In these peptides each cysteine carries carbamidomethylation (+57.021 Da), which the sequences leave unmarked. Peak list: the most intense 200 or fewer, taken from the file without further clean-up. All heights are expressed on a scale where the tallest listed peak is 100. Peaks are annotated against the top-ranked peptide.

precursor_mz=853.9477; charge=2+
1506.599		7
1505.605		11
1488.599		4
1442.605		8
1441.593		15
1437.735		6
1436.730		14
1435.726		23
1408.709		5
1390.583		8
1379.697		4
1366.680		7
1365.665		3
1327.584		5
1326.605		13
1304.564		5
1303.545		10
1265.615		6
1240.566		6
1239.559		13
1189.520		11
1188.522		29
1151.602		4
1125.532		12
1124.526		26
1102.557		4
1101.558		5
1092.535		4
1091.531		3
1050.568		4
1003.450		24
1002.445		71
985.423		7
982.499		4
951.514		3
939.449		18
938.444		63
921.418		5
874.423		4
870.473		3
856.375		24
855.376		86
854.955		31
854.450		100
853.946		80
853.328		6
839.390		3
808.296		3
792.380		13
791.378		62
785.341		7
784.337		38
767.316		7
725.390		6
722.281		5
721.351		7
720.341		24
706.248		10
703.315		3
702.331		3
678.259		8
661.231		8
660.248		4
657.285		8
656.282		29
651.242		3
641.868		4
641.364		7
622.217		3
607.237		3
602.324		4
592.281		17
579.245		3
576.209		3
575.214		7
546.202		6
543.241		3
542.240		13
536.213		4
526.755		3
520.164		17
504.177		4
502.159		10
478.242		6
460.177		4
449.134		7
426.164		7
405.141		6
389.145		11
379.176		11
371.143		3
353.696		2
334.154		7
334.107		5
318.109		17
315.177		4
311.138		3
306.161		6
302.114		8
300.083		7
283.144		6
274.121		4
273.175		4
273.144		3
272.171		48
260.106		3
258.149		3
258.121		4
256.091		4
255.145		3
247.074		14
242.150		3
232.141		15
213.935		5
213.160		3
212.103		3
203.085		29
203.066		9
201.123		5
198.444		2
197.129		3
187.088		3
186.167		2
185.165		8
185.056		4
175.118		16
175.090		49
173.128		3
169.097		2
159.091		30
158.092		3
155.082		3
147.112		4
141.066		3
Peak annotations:
m/z 175.118: y1 +R
m/z 272.171: y2 +P
m/z 725.390: y7
m/z 641.364: y12++
m/z 311.138: b2 +YF
m/z 426.164: b3 +D
m/z 982.499: b8
m/z 1435.726: b13
m/z 158.092: y1-NH3
m/z 255.145: y2-NH3
m/z 1050.568: y10-NH3
m/z 1151.602: y11-NH3
m/z 283.144: a2
m/z 853.946: prec++
m/z 273.175: y2 M+1
m/z 641.868: y12++ M+1
m/z 854.450: prec++ M+1
m/z 854.955: prec++ M+2
m/z 1436.730: b13 M+1
m/z 1437.735: b13 M+2
Plausible peptides:
#1 YFDITVSRPGLGEPR, 90%
Mods: none
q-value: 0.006
Neutral mass: 1705.881 Da
Looks chimeric with: AMDSDWFAQNYM[Oxidation]GR (2+, m/z 854.35): b2 203.085, y2 232.141, b3 318.109, y3 379.176, b4 405.141, y4 542.240, y5 656.282, b6 706.248, y6 784.337, y7 855.376, y8 1002.445, y9 1188.522, y10 1303.545, y11 1390.583, y12 1505.605

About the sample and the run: The origin of the sample is Rattus norvegicus. The protease here was trypsin. Setup: Q Exactive, HCD.